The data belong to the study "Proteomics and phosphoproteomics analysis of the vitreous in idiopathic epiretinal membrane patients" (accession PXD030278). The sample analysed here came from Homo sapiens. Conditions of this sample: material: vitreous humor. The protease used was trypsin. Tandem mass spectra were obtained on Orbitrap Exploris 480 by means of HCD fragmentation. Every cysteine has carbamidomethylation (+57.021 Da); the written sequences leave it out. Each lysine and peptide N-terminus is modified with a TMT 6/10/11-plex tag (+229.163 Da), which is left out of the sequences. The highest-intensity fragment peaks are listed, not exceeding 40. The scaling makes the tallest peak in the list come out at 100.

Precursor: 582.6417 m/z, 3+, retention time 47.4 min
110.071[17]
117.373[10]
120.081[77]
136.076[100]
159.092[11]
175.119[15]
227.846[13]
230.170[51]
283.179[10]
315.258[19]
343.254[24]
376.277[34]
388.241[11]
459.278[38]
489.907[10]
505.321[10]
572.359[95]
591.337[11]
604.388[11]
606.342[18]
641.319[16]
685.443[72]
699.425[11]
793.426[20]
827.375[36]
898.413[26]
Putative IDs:
  ASALLYAGESMFTR (prob. 0.99)
PTMs: only the fixed ones; Molecular formula: C75[13C]4H125N18[15N]O23S; Calculated monoisotopic mass: 1744.9021 Da; Precursor error: +0.7 ppm; Share of listed intensity explained: 68%; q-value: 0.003; Protein: Epididymis-specific alpha-mannosidase (MAN2B2, Q9Y2E5); Location: 375-388; Organism: Homo sapiens; Observed mass: 1744.903 Da; Residues the ladder does not order: A1-S2, G8-T13
Annotation: 175.119 = y(1) | 827.375 = y(7) | 898.413 = y(8) | 388.241 = b(2) | 459.278 = b(3) | 572.359 = b(4) | 685.443 = b(5) | 120.081 = imm F | 136.076 = imm Y | 230.170 = cleaved tag